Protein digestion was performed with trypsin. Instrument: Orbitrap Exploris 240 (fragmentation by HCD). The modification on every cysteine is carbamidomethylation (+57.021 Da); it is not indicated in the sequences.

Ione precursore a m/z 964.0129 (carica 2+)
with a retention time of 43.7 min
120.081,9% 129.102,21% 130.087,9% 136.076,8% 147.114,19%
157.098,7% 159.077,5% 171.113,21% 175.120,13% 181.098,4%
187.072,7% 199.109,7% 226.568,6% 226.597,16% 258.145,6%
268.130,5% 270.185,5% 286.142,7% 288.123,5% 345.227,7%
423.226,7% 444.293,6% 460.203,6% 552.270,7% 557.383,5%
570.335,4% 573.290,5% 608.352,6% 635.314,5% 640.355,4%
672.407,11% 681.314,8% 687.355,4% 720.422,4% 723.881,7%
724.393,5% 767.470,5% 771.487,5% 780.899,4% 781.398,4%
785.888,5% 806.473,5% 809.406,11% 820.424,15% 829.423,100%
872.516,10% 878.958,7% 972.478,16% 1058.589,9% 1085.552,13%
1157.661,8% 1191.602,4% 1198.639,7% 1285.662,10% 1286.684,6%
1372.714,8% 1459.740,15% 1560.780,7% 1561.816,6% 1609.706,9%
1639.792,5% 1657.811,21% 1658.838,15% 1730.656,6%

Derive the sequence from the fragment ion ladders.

A neutral mass of 1926.011 Da follows from the precursor at m/z 964.0129 with charge 2+.

y series, read from the C-terminus, beginning at water plus a proton (19.018):
y1 147.114: +128.096 = K
y3 423.226: +276.112 = a gap that could be E + F
y4 552.270: +129.044 = E
y5 681.314: +129.044 = E
y6 809.406: +128.092 = K
y7 972.478: +163.072 = Y
y8 1085.552: +113.074 = L/I
y9 1198.639: +113.087 = L/I
y10 1285.662: +87.023 = S
y11 1372.714: +87.052 = S
y12 1459.740: +87.026 = S
y13 1560.780: +101.040 = T
Last y ion to MH+: 366.24 = an unread stretch

b series, reading in from the N-terminus, initial value a proton (1.007):
b2 171.113: +170.106 = a gap that could be A + V, or G + L/I
b3 270.185: +99.072 = V

The complement of y 1560.780 lies 97.06 from b 270.185: P

Result: (170.106 Da)VPTSSSLLYKEE(276.112 Da)K, incomplete where a mass is shown. L = Leu or Ile.

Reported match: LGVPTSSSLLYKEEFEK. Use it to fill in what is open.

170.106: LG, 170.106 by calculation
276.112: FE, 276.111 by calculation
Its calculated mass is 1925.999 Da, and the precursor gives 1926.011.

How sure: 0.99
Fragment matches:
- 829.423: y(14)^2
- 129.102: y(1)-18
- 171.113: b(2)
- 147.114: y(1)
- 972.478: y(7)
- 820.424: y(14)-18^2
- 1459.740: y(12)
- 1085.552: y(8)
- 809.406: y(6)
- 1285.662: y(10)
- 130.087: y(1)-17
- 120.081: imm(F)
- 1372.714: y(11)
- 136.076: imm(Y)
- 681.314: y(5)
- 286.142: int(PTS)
- 199.109: int(PT)
- 552.270: y(4)
- 1560.780: y(13)
- 878.958: y(15)^2
- 423.226: y(3)
- 1198.639: y(9)
- 157.098: int(GV)
- 460.203: int(PTSSS)
- 258.145: y(2)-18
- 270.185: b(3)
- 573.290: int(PTSSSL)
- 268.130: int(PTS-18)
- 781.398: y(13)^2 13C
- 780.899: y(13)^2
- 181.098: int(PT-18)